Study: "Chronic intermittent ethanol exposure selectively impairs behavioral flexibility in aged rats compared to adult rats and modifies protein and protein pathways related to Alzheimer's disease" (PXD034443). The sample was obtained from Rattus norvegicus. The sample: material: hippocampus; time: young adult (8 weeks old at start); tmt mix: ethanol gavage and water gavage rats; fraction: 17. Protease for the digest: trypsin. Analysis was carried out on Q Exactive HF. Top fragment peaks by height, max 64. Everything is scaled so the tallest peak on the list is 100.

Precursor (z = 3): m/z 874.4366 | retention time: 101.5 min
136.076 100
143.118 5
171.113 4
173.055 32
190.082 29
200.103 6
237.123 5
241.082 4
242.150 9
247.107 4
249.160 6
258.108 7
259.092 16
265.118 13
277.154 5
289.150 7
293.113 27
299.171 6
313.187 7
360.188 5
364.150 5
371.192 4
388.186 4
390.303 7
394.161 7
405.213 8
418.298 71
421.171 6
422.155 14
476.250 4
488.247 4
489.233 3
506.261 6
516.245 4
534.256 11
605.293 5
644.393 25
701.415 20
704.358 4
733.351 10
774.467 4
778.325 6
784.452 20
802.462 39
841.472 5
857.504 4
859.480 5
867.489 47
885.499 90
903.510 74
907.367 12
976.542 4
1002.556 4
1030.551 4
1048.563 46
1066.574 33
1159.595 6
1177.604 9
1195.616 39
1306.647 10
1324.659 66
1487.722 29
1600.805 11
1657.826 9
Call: [TMTpro]-LPEGTTYEEYLGAEYLQAVGN
Match confidence: firm, 99%
Other contenders: none
Mods: a TMTpro tag on the N-terminus
Intensity explained: 88%
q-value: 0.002
Residues whose order the peaks leave open: P2-E3, A13-L16, G20-N21
Peaks accounted for:
190.082  y2
289.150  y3
360.188  y4
488.247  y5
418.298  b1
644.393  b3
701.415  b4
802.462  b5
903.510  b6
1066.574  b7
1195.616  b8
1324.659  b9
1487.722  b10
1600.805  b11
1657.826  b12
173.055  y2-NH3
784.452  b5-H2O
885.499  b6-H2O
1048.563  b7-H2O
1177.604  b8-H2O
1306.647  b9-H2O
390.303  a1
774.467  a5
143.118  internal LG-CO
171.113  internal LG
200.103  internal QA
237.123  internal TY-CO
241.082  internal EE-H2O
242.150  internal LQ
247.107  internal TY-H2O
249.160  internal YL-CO
258.108  internal GAE
259.092  internal EE
265.118  internal TY
277.154  internal YL
293.113  internal YE
299.171  internal QAV
313.187  internal LQA
364.150  internal AEY
371.192  internal LGAE
394.161  internal TYE
405.213  internal YLQ
421.171  internal GAEY
422.155  internal YEE
476.250  internal YLQA
534.256  internal EYLQ
136.076  imm. Y